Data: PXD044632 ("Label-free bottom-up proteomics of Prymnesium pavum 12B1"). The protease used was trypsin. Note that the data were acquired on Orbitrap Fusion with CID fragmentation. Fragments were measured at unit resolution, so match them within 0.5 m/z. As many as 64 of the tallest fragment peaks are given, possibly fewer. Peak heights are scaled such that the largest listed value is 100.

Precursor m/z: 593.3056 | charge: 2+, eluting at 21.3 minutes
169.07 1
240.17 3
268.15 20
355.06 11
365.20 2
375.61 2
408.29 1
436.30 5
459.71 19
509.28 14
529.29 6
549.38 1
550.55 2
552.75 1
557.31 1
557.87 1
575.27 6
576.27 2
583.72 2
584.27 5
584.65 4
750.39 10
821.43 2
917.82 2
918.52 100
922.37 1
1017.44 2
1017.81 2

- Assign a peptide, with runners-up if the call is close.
    APVPAPSASSSSK (prob. 0.99)

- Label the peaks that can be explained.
  750.39 y8+
375.61 y8++
918.52 y10+
459.71 y10++
1017.44 y11+
509.28 y11++
268.15 b3+
365.20 b4+
436.30 b5+
240.17 a3+
584.27 precursor-H2O++

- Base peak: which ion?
  m/z 918.52 is y10+: the last 10 residues (PAPSASSSSK), charge 1+.